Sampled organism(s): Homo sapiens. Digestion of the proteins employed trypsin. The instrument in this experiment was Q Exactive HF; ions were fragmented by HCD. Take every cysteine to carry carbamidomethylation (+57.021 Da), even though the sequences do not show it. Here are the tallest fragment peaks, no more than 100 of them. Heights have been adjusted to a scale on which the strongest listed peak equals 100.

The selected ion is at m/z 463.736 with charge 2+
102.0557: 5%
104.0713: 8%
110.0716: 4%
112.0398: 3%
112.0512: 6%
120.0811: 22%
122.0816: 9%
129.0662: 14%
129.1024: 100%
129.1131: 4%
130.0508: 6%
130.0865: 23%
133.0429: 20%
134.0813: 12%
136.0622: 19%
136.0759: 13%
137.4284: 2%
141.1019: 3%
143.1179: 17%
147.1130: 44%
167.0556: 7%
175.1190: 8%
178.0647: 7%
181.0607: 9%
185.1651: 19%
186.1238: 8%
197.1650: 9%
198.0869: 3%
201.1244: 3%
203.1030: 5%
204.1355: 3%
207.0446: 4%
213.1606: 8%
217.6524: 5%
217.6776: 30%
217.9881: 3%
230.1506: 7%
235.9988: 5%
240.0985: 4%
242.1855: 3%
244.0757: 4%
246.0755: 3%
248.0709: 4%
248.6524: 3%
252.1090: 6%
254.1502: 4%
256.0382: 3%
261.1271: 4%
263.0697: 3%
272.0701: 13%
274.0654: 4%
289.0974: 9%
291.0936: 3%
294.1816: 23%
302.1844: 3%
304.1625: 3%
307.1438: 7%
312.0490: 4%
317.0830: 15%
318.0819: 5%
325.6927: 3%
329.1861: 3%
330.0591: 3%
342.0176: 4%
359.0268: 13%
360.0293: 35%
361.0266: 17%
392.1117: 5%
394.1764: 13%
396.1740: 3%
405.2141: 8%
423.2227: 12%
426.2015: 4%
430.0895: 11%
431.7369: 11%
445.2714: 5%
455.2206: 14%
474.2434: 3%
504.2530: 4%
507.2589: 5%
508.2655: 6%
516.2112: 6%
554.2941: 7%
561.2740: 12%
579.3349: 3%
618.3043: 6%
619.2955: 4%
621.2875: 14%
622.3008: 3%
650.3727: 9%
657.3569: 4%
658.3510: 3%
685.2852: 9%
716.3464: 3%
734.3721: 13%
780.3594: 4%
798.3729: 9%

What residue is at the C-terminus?
K, lysine.

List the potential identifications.
KIM[Oxidation]DEFK - very high, 99%

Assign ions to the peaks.
* 102.06 = immonium E
* 120.08 = immonium F
* 129.10 = y1-H2O
* 130.09 = y1-NH3
* 147.11 = y1
* 242.19 = b2
* 294.18 = y2
* 405.21 = y3-H2O
* 423.22 = y3
* 431.74 = prec-CH4SO++
* 455.22 = prec-NH3++
* 504.25 = b4
* 621.29 = y5-CH4SO
* 685.29 = y5
* 734.37 = y6-CH4SO
* 780.36 = b6
* 798.37 = y6

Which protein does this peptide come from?
Vigilin (HDLBP, Q00341), residues 1152 to 1158.

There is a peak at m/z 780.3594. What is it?
m/z 780.3594 is assigned as b6, that is, the first 6 residues (KIMDEF), charge 1+.